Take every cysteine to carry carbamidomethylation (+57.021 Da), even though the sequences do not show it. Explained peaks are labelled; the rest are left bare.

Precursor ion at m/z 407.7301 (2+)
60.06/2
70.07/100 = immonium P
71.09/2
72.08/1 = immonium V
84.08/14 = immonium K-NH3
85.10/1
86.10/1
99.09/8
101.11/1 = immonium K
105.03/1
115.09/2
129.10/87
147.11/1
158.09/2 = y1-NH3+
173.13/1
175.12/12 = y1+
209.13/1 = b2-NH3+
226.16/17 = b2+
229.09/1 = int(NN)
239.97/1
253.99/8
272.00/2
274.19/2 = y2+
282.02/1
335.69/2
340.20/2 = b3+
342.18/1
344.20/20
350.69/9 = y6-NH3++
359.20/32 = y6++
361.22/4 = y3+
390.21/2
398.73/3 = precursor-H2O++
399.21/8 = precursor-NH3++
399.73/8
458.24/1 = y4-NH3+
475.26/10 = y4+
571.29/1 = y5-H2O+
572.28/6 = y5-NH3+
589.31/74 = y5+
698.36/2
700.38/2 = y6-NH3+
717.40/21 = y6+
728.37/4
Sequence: PKNNSVR
Reliability: 0.99
Molecular formula: C33H59N13O11
Precursor error: -0.1 ppm
Share of listed intensity explained: 67%
Bond coverage: 6 of 6
Measured neutral mass: 813.446 Da
Residues the ladder does not order: none

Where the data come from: Digestion: trypsin. The instrument was Q Exactive.